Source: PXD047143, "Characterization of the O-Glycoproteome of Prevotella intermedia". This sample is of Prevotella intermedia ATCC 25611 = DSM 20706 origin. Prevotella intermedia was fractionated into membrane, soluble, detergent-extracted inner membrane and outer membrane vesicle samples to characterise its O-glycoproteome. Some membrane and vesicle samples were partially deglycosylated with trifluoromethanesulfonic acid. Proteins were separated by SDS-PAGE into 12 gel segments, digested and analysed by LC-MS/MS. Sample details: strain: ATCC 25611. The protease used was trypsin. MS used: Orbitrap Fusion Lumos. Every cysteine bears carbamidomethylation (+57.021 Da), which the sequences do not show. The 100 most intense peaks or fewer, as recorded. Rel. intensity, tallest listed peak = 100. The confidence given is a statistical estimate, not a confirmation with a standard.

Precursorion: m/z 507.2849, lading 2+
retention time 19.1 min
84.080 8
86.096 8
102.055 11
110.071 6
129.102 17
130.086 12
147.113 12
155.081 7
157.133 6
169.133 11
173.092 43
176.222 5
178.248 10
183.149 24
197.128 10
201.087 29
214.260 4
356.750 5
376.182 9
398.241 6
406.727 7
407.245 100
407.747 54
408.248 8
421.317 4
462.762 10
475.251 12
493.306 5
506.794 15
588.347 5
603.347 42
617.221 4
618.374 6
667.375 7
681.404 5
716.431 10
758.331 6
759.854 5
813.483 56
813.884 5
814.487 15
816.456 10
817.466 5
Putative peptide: AEPIKVNDK [99%]
PTMs: none; Molecular formula: C44H76N12O15; Calculated mass: 1012.5553 Da; Mass error: -0.1 ppm; Bonds covered: 6 of 8; Precursor neutral mass: 1012.555 Da; Cleavage: one end was not made by the enzyme; Order taken from the database: A1-E2, N7-D8
Annotation: y7++ 407.245, y7 813.483, y7++ 13C 407.747, a2 173.092, y5 603.347, b2 201.087, y1-H2O 129.102, y7 13C 814.487, y1 147.113, y4 475.251, y1-NH3 130.086, E immonium 102.055, y8-H2O++ 462.762, y6 716.431, y3 376.182, y7++ 13C2 408.248, K-NH3 immonium 84.080, L/I immonium 86.096, int PIKVND 667.375, y7-H2O++ 398.241